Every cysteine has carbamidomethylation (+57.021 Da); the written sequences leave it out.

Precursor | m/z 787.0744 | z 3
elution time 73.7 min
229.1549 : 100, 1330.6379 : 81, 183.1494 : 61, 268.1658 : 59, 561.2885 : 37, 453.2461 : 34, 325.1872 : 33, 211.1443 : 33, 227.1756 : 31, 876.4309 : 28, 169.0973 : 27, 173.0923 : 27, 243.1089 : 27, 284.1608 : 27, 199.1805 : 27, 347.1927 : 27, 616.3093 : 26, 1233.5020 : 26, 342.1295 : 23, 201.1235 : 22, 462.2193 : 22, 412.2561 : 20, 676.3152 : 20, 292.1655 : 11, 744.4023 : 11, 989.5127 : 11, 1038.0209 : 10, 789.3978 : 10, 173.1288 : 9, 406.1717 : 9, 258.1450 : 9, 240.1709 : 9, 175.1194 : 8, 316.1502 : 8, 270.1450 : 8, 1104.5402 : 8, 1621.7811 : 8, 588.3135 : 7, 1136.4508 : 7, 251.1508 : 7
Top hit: ATIPLNQYKPEDISLDVDAEK [high, 99%]
Chemical formula: C104H167N25O37
Calculated mass: 2358.1955 Da
Precursor error: +2.5 ppm
Matched intensity: 51%
Backbone bonds with an ion: 11 of 20
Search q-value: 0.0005
Observed mass: 2358.201 Da
Order taken from the database: A1-T2, I3-Q7, Y8-K9, P10-E11, A19-K21
Peak annotations:
173.0923	b2+
258.1450	y2-H2O+
268.1658	b3-H2O+
316.1502	int DIS
325.1872	int PLN
342.1295	int PED
347.1927	y3+
406.1717	int NQY
453.2461	int PLNQ
462.2193	y4+
561.2885	y5+
616.3093	int PLNQY
676.3152	y6+
744.4023	int PLNQYK
789.3978	y7+
876.4309	y8+
989.5127	y9+
1104.5402	y10+
1330.6379	y12+
1621.7811	y14+

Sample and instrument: Peptides were generated by digestion with trypsin. Which instrument? Q Exactive.